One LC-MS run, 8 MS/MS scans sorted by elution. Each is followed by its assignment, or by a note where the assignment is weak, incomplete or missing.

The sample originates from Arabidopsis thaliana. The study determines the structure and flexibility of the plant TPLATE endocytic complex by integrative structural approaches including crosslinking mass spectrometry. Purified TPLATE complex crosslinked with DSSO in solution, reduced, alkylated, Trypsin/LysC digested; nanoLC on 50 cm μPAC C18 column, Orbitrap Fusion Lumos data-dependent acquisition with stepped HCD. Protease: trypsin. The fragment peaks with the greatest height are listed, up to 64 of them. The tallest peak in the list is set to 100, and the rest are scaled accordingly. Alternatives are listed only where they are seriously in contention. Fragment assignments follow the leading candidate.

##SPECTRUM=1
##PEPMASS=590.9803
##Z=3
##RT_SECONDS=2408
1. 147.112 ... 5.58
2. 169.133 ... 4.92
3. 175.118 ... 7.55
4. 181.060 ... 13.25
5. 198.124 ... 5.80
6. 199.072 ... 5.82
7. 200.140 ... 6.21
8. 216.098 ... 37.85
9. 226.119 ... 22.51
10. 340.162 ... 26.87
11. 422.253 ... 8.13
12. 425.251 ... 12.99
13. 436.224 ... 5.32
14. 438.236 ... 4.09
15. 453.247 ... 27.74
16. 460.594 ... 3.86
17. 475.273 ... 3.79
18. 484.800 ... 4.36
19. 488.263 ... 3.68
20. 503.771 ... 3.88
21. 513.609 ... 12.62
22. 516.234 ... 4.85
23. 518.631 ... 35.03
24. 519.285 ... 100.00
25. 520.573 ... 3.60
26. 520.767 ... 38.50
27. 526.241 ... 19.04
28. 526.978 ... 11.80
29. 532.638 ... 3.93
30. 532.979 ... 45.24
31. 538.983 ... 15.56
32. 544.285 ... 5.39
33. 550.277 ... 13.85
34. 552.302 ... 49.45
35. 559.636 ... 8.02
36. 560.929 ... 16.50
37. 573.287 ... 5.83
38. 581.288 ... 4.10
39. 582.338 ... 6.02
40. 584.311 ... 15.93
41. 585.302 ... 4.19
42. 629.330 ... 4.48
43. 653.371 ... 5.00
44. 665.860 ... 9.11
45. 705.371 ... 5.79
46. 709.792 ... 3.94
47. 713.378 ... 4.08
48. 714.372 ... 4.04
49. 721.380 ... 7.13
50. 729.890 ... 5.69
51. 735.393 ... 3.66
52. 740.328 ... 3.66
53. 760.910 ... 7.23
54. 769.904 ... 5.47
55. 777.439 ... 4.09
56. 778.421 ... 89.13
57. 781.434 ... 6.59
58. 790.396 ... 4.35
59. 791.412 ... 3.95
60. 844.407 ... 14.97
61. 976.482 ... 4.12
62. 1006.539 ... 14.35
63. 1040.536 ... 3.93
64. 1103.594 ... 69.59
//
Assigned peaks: 147.112 -> y1+, 199.072 -> b2-NH3+, 216.098 -> b2+, 340.162 -> internal PQN, 453.247 -> internal PQNL, 503.771 -> y8++, 519.285 -> y13+++, 552.302 -> y9++, 582.338 -> y4+, 585.302 -> prec-NH3+++, 653.371 -> y5+, 665.860 -> y11++, 721.380 -> y12-NH3++, 729.890 -> y12++, 769.904 -> y13-NH3++, 778.421 -> y13++, 781.434 -> y6+, 1006.539 -> y8+, 1103.594 -> y9+
Ranking:
1. SQPQNLPPQQAH(+57.02)QLK | 70%
Measured neutral mass: 1769.919 Da

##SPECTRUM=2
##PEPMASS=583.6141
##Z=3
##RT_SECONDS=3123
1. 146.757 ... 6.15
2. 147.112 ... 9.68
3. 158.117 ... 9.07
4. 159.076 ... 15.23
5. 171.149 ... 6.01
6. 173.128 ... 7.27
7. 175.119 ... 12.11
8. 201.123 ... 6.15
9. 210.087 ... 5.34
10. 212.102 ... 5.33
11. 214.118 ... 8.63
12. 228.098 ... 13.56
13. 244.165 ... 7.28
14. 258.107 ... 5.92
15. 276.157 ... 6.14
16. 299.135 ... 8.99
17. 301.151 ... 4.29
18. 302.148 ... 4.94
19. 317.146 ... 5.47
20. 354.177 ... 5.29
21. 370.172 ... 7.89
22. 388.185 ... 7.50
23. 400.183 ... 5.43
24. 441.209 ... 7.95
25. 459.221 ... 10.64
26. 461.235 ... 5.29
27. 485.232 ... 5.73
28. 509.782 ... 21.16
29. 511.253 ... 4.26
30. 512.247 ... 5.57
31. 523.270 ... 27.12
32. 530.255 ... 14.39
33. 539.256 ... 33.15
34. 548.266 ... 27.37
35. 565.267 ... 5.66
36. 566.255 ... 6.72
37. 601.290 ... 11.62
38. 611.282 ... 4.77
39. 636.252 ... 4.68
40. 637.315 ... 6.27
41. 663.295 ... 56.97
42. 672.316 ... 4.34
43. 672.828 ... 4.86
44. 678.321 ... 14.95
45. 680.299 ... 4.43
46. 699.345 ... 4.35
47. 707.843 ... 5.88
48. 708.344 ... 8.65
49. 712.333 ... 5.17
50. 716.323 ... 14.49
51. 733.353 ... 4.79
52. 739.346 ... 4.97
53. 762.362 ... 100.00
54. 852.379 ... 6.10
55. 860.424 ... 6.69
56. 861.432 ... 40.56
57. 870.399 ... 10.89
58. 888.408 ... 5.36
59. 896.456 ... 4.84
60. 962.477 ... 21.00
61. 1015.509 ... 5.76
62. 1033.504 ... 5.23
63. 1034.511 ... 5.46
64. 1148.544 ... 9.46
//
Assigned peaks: 147.112 -> y1+, 159.076 -> b2+, 173.128 -> internal TV-CO, 201.123 -> internal TV, 214.118 -> internal AAA, 228.098 -> b3-H2O+, 258.107 -> internal AAN(+0.98), 276.157 -> y2+, 299.135 -> b4-H2O+, 301.151 -> internal SAAA, 317.146 -> b4+, 370.172 -> b5-H2O+, 388.185 -> b5+, 441.209 -> b6-H2O+, 459.221 -> b6+, 461.235 -> y4+, 512.247 -> b7-H2O+, 530.255 -> b7+, 548.266 -> y5+, 566.255 -> y11-NH3++, 601.290 -> b8+, 663.295 -> y6+, 672.316 -> y14-H2O++, 672.828 -> y14-NH3++, 707.843 -> y15-H2O++, 708.344 -> y15-NH3++, 716.323 -> b9+, 762.362 -> y7+, 861.432 -> y8+, 870.399 -> b11-H2O+, 888.408 -> b11+, 962.477 -> y9+, 1015.509 -> y10-H2O+, 1033.504 -> y10+, 1034.511 -> y10+ isotope, 1148.544 -> y11+
Ranking:
1. ASSAAAAAN(+0.98)ATVVDSNAEK | 99%
Share of listed intensity explained: 68%
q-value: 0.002
Measured neutral mass: 1747.820 Da

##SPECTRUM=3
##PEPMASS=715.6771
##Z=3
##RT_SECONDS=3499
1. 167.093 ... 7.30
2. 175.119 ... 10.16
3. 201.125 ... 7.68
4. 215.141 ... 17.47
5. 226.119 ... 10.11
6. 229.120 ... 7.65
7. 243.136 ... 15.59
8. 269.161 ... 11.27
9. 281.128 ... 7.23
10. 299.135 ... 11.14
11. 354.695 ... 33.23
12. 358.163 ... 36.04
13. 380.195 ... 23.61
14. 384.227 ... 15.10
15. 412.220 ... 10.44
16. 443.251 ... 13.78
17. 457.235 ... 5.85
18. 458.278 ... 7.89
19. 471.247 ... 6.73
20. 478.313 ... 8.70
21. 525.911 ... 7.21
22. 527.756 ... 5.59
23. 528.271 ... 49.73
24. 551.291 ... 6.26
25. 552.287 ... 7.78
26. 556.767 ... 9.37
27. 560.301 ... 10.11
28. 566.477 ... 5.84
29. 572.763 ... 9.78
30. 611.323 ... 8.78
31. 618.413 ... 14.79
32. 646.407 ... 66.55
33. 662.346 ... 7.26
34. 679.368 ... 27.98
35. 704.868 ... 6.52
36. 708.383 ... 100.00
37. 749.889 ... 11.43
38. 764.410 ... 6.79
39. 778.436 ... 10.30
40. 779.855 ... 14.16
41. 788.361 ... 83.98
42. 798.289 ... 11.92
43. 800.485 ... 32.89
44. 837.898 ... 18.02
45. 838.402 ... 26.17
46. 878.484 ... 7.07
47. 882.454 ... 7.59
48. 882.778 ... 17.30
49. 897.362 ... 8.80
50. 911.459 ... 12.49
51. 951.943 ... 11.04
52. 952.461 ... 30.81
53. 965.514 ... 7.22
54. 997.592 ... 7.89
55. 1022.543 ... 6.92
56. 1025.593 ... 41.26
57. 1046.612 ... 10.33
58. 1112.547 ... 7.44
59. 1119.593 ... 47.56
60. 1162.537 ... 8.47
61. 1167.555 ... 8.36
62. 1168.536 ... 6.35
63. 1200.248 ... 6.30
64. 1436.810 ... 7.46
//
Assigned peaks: 175.119 -> y1+, 215.141 -> a2+, 243.136 -> b2+, 358.163 -> b3+, 443.251 -> a4+, 457.235 -> internal EDIV, 471.247 -> b4+, 662.346 -> y5-NH3+, 679.368 -> y5+, 778.436 -> y6+, 779.855 -> y13-NH3++, 788.361 -> y13++, 837.898 -> y14++, 838.402 -> y14++ isotope, 951.943 -> y16++
Ranking:
1. LEDIVPSSHNC(+57.02)DVPH(+57.02)VNR | 35%
Measured neutral mass: 2144.009 Da

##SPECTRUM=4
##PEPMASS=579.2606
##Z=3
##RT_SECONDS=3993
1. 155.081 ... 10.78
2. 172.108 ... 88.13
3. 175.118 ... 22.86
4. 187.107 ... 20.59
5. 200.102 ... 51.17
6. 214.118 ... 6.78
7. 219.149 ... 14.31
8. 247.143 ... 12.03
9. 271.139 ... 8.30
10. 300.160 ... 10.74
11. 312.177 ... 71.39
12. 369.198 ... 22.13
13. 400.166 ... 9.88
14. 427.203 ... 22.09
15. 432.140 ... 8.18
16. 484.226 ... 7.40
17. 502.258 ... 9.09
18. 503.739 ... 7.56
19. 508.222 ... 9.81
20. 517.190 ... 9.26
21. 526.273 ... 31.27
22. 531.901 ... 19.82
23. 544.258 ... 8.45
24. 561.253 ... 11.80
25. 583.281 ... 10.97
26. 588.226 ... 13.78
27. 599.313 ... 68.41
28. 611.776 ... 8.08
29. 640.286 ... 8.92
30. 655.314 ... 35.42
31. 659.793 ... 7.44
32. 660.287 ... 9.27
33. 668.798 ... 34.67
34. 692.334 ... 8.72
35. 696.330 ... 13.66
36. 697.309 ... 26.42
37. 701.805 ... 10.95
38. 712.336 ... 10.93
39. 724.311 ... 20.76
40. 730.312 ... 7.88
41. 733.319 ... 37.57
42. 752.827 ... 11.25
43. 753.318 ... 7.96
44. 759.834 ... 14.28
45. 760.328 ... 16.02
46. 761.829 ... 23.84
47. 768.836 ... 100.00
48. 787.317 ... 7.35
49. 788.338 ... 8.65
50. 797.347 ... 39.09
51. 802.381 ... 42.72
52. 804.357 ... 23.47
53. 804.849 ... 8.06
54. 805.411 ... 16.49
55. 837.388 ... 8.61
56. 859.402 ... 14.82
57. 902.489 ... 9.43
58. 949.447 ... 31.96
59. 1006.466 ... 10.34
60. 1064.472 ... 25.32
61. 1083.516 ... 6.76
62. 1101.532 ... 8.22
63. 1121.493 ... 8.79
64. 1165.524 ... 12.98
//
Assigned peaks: 172.108 -> a2+, 175.118 -> y1+, 200.102 -> b2+, 271.139 -> b3+, 312.177 -> y2+, 427.203 -> y3+, 526.273 -> y4+, 640.286 -> y10++, 655.314 -> y5+, 659.793 -> y11-H2O++, 660.287 -> y11-NH3++, 668.798 -> y11++, 724.311 -> y12-H2O++, 733.319 -> y12++, 759.834 -> y13-H2O++, 760.328 -> y13-NH3++, 768.836 -> y13++, 787.317 -> b8+, 802.381 -> y6+, 804.357 -> y14++, 949.447 -> y7+, 1064.472 -> y8+, 1165.524 -> y9+
Ranking:
1. (+57.02)-AAAEGNTDFFEVDHR | 70%
Measured neutral mass: 1734.760 Da

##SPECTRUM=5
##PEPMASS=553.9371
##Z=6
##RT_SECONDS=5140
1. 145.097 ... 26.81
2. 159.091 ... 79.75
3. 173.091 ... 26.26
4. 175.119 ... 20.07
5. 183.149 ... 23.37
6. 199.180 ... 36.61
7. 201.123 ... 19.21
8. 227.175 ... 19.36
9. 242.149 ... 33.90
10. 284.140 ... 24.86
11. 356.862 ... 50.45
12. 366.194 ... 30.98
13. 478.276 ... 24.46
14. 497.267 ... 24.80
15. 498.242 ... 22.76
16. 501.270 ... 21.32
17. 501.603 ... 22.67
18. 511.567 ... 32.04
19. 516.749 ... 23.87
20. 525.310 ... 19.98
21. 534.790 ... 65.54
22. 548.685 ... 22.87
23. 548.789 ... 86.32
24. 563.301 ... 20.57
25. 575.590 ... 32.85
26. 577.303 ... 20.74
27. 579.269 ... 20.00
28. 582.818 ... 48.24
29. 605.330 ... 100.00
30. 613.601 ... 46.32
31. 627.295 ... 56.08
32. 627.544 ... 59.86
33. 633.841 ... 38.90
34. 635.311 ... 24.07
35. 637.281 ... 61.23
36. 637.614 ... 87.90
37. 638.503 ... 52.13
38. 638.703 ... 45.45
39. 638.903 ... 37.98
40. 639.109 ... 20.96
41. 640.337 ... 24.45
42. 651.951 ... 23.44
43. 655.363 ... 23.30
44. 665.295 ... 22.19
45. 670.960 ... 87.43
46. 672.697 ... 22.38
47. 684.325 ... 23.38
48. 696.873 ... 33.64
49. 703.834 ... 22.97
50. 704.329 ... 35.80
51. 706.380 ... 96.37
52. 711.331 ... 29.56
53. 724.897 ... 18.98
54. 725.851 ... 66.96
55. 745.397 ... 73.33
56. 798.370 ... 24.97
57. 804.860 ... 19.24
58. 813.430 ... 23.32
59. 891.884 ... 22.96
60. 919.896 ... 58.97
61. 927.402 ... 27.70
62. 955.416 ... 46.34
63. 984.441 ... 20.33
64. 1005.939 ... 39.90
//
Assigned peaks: 159.091 -> W immonium, 175.119 -> y1+, 242.149 -> b2+, 366.194 -> b9+++, 478.276 -> b4+, 498.242 -> y3+, 548.789 -> b9++, 605.330 -> b10++, 613.601 -> y14+++, 635.311 -> y9++, 637.281 -> y15+++, 637.614 -> y15+++ isotope, 670.960 -> y16+++, 684.325 -> y4+, 696.873 -> b12-NH3++, 703.834 -> y10++, 704.329 -> y10++ isotope, 798.370 -> y5+, 804.860 -> y12++, 813.430 -> b7+, 919.896 -> y14++, 955.416 -> y15++, 984.441 -> y6+, 1005.939 -> y16++
Ranking:
1. IQVHPTHPWLVTADDSDHVSVWNWEH(+57.02)R | 60%
2. IQVHPTHPWLVTADDSDHVSVWNWE(+57.02)HR | 15%
The site of the modification is ambiguous.
Measured neutral mass: 3317.579 Da

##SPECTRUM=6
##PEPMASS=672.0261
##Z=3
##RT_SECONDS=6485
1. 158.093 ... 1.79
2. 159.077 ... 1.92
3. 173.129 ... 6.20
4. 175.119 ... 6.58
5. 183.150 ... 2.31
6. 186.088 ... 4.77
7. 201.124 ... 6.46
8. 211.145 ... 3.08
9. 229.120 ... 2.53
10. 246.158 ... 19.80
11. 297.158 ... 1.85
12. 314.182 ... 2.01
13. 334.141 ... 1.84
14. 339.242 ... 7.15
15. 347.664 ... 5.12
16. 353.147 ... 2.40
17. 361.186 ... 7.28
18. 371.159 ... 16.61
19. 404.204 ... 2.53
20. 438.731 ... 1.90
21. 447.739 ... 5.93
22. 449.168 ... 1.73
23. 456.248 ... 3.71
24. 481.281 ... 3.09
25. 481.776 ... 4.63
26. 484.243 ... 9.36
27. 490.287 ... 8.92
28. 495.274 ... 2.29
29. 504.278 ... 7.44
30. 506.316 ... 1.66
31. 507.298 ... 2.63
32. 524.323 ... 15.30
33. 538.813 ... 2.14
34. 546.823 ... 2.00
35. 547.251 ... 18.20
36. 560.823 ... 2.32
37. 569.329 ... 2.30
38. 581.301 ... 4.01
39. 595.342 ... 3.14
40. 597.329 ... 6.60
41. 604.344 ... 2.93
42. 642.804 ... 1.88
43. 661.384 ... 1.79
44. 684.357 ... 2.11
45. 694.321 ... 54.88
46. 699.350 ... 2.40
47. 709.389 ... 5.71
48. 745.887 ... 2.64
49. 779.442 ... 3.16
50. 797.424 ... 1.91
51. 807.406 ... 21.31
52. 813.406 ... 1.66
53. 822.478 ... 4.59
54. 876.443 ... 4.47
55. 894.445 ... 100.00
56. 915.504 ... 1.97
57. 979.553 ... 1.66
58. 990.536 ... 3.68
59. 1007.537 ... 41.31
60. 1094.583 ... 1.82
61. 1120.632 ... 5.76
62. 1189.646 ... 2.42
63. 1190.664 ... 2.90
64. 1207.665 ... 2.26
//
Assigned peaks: 158.093 -> a2+, 159.077 -> internal GT, 173.129 -> internal IS-CO, 175.119 -> y1+, 183.150 -> internal PL-CO, 186.088 -> b2+, 201.124 -> internal IS, 211.145 -> internal PL, 229.120 -> internal DI, 246.158 -> y2+, 297.158 -> b3-NH3+, 314.182 -> b3+, 334.141 -> internal FE(+57.02), 339.242 -> internal KPL, 347.664 -> y5++, 361.186 -> y3+, 371.159 -> internal PGTD, 404.204 -> y6++, 438.731 -> b9-H2O++, 447.739 -> b9++, 449.168 -> internal FE(+57.02)D, 484.243 -> internal PGTDI, 495.274 -> b10-H2O++, 504.278 -> b10++, 506.316 -> b5-H2O+, 507.298 -> b5-NH3+, 524.323 -> b5+, 547.251 -> y4+, 560.823 -> b11++, 595.342 -> b12-H2O++, 597.329 -> internal PGTDII, 604.344 -> b12++, 694.321 -> y5+, 745.887 -> y13++, 779.442 -> b8+, 807.406 -> y6+, 876.443 -> y7-H2O+, 894.445 -> y7+, 990.536 -> b10-NH3+, 1007.537 -> b10+, 1120.632 -> b11+, 1189.646 -> b12-H2O+, 1190.664 -> b12-NH3+, 1207.665 -> b12+
Ranking:
1. GQKPLPGTDIISLFE(+57.02)DAR | 75%
Measured neutral mass: 2013.056 Da

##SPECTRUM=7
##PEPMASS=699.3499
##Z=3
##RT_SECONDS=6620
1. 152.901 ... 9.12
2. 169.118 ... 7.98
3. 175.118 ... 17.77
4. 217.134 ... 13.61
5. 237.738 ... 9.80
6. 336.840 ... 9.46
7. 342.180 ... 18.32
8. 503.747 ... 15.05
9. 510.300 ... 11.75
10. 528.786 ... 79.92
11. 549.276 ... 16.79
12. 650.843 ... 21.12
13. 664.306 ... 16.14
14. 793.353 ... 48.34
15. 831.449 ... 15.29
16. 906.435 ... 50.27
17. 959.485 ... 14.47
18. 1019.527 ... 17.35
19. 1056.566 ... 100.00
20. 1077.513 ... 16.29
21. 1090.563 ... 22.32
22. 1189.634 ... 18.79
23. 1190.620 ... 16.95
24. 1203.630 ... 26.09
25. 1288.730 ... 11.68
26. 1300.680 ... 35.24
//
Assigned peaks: 175.118 -> y1+, 549.276 -> y4+, 664.306 -> y5+, 793.353 -> y6+, 906.435 -> y7+, 1019.527 -> y8+, 1077.513 -> b11+, 1090.563 -> y9+, 1189.634 -> y10+, 1190.620 -> b12+
Ranking:
1. YSPTSSNAVVAILEDC(+57.02)TIR | 90%
Share of listed intensity explained: 38%
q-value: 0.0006
Measured neutral mass: 2095.028 Da

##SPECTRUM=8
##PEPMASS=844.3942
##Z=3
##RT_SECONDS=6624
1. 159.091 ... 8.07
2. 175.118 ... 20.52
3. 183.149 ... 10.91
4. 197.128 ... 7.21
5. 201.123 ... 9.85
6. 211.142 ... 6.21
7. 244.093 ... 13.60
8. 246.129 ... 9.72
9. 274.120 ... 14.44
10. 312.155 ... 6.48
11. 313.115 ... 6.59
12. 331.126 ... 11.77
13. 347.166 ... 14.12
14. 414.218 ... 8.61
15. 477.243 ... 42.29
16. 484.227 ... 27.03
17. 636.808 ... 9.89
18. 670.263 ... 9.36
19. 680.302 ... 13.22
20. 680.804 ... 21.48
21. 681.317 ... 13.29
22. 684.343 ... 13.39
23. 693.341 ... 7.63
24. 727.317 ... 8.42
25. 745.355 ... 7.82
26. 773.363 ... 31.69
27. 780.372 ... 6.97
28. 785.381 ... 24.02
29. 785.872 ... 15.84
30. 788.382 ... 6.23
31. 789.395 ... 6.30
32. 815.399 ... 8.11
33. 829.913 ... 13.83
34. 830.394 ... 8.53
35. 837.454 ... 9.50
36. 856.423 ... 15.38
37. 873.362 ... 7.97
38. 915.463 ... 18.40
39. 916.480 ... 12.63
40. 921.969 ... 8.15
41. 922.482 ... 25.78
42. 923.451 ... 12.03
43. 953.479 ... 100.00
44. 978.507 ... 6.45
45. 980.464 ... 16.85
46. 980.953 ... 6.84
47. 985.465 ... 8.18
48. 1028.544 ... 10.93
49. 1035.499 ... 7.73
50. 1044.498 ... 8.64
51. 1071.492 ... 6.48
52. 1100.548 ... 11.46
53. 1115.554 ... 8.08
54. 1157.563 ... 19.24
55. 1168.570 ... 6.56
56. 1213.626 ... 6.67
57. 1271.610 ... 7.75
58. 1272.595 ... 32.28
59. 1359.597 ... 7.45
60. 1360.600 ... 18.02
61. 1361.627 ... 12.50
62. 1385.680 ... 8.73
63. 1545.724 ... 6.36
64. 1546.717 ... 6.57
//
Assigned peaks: 159.091 -> W immonium, 175.118 -> y1+, 201.123 -> internal SL, 244.093 -> b3+, 246.129 -> internal LC(+57.02)-CO, 274.120 -> internal LC(+57.02), 313.115 -> b4-H2O+, 331.126 -> b4+, 347.166 -> y3+, 477.243 -> y9++, 484.227 -> y4+, 636.808 -> y12++, 670.263 -> b7-NH3+, 684.343 -> y6+, 693.341 -> y13++, 773.363 -> y14++, 785.381 -> y7+, 829.913 -> y15++, 856.423 -> y8+, 873.362 -> b8+, 953.479 -> y9+, 1044.498 -> y18++, 1100.548 -> y10+, 1157.563 -> y11+, 1272.595 -> y12+, 1385.680 -> y13+, 1545.724 -> y14+, 1546.717 -> y14+ isotope
Ranking:
1. GADSLENWLC(+57.02)IN(+0.98)GFPATSIHGDR | 99%
Share of listed intensity explained: 58%
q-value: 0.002
Measured neutral mass: 2530.161 Da